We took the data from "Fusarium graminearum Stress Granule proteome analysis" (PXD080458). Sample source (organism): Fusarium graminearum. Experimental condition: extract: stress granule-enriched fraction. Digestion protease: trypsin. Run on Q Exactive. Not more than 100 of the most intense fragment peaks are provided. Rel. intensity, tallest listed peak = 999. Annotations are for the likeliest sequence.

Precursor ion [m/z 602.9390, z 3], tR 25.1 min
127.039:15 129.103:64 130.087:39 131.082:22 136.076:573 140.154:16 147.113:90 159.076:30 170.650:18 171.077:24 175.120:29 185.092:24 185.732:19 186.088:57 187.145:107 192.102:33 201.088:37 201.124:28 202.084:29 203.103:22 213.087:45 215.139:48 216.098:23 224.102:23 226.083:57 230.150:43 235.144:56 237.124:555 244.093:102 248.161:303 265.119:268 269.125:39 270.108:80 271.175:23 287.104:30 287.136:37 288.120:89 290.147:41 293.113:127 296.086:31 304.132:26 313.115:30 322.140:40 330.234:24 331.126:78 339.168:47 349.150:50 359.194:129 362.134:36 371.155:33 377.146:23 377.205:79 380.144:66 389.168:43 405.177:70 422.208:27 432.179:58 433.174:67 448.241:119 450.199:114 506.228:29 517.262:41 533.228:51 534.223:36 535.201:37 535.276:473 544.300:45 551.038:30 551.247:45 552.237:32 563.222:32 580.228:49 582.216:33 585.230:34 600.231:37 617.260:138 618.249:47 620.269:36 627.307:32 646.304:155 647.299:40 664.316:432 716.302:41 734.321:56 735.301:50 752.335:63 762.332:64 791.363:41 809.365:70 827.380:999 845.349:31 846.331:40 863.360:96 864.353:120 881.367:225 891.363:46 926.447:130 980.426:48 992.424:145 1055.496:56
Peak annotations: y1 147.113, y2 248.161, y3 377.205, y4 448.241, y5 535.276, y6 664.316, y7 827.380, y8 926.447, y9 1055.496, b2 265.119, b3 322.140, b4 450.199, b5 551.247, b8 881.367, b9 980.426, y1-H2O 129.103, y1-NH3 130.087, y2-H2O 230.150, y3-H2O 359.194, y5-H2O 517.262, y6-H2O 646.304, y7-H2O 809.365, b3-H2O 304.132, b4-NH3 433.174, b5-NH3 534.223, b6-H2O 620.269, b7-NH3 735.301, b8-H2O 863.360, a2 237.124, int(SA-CO) 131.082, int(SA) 159.076, int(GQ) 186.088, int(AE) 201.088, int(SN) 202.084, int(NE-CO) 216.098, int(NE-H2O) 226.083, int(NE) 244.093, int(GQT-H2O) 269.125, int(ESA-H2O) 270.108, int(GQT) 287.136, int(ESA) 288.120, int(YE) 293.113, int(SNE-H2O) 313.115, int(SNE) 331.126, int(YGQ) 349.150, int(YES-H2O) 362.134, int(YES) 380.144, int(SAET) 389.168, int(NEVY) 506.228, immonium Y 136.076
Proposed sequence: TYGQTSNEVYESAETK [99%]
PTMs: none
Theoretical neutral mass: 1805.7956 Da
Bond coverage: 13 of 15
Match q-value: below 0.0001
Protein: ATP synthase subunit gamma (FUG_LOCUS477332, A0A2H3FVI6)
Position in protein: 73-88
Observed mass: 1805.795 Da
Stretches of unproven order: T1-Y2, S6-N7